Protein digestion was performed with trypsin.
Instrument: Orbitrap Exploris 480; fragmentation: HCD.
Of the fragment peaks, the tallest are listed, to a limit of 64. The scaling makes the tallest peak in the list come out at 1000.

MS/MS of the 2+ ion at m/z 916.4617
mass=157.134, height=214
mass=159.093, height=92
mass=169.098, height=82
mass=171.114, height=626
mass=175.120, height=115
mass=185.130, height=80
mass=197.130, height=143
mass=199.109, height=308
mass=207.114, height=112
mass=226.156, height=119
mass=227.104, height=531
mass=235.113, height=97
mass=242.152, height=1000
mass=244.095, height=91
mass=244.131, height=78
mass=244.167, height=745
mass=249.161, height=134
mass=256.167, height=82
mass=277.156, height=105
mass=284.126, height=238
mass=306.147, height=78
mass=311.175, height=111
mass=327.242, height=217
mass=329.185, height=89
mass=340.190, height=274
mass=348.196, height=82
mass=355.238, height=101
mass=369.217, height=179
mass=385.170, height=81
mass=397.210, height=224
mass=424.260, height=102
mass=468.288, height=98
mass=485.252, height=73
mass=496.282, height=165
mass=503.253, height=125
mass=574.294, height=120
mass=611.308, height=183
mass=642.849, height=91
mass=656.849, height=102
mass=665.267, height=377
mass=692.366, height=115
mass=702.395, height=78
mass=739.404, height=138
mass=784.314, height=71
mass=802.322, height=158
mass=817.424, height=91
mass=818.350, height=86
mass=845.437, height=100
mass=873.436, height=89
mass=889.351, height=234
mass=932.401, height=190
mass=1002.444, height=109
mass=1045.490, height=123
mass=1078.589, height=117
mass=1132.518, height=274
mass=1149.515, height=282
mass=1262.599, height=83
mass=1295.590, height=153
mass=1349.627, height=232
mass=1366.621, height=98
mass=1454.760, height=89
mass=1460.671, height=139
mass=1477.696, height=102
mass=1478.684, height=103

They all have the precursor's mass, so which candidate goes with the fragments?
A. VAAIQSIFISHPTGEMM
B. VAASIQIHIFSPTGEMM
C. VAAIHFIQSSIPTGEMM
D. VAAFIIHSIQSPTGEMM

The answer is A.

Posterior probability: 0.99
Fragment matches: 242.152 = b3, 171.114 = b2, 665.267 = y6, 1149.515 = y10, 1349.627 = y12, 327.242 = a4, 802.322 = y7, 1460.671 = y13-NH3, 311.175 = internal IQS-H2O, 1002.444 = y9, 1477.696 = y13, 355.238 = b4, 329.185 = internal IQS, 1262.599 = y11, 256.167 = internal AAI, 348.196 = internal SIF, 485.252 = internal FISH, 784.314 = y7-H2O